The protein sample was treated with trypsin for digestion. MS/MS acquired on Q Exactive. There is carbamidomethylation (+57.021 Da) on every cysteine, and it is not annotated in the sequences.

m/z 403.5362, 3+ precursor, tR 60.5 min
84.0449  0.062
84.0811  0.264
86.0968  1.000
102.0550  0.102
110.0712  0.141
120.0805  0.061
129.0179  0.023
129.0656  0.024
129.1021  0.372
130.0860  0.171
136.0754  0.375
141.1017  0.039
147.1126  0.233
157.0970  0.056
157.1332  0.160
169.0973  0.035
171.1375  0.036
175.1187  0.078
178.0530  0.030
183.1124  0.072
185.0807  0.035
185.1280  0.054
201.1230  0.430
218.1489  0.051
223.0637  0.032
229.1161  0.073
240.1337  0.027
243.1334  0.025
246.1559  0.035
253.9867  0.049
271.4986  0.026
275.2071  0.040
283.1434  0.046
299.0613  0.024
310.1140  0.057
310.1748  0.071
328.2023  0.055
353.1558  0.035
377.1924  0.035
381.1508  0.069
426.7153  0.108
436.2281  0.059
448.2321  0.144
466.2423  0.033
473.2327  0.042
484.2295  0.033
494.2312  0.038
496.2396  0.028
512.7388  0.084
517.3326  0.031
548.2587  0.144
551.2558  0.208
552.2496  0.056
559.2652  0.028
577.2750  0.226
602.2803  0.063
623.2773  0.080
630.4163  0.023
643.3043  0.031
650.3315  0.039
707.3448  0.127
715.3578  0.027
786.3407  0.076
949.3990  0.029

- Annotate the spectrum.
  y1 +K = 147.1126; y2 +Y = 310.1748; y3 +Y = 473.2327; y4 +E = 602.2803; y5 +I = 715.3578; y6++ +H = 426.7153; y7++ +D = 484.2295; y8++ +G = 512.7388; y9++ +A = 548.2587; b2 +LA = 185.1280; b5 +GDH = 494.2312; y1-H2O = 129.1021; y1-NH3 = 130.0860; a2 = 157.1332; a5 = 466.2423; AG internal = 129.0656; IE internal = 243.1334; GDH internal = 310.1140; AGDH internal = 381.1508; immonium E-H2O = 84.0449; immonium K-NH3 = 84.0811; immonium L/I = 86.0968; immonium E = 102.0550; immonium H = 110.0712; immonium Y = 136.0754

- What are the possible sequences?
  LAGDHIEYYK
Certainty: near certain

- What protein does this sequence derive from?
  Mitochondrial inner membrane protein OXA1L (OXA1L, Q15070, Homo sapiens), residues 188 to 197.